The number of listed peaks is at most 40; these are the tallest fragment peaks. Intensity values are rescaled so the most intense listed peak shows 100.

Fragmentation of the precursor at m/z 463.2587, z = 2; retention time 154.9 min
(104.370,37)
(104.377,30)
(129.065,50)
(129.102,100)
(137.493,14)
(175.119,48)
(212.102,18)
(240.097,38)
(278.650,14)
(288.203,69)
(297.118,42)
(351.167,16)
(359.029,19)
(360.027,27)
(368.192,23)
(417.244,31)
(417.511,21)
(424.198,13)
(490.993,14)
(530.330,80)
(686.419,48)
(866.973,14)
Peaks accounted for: {"175.119": "y1+", "288.203": "y2+", "417.244": "y3+", "530.330": "y4+", "686.419": "y6+", "240.097": "b2+", "297.118": "b3+", "212.102": "a2+"}
Hits:
* (pyro)-QQGVLELR (confident)
Modified residues: cyclisation to pyroglutamate on the N-terminus | Elemental formula: C40H68N12O13 | Precursor mass error: -0.0 ppm | Backbone bonds with an ion: 6 of 7

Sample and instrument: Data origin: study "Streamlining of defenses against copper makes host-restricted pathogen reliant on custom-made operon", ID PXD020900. The material is from Bordetella bronchiseptica. Recorded for this sample: material: cells; medium: Stainer-Scholte medium. Peptides were produced with trypsin as the protease. Instrument = Q Exactive.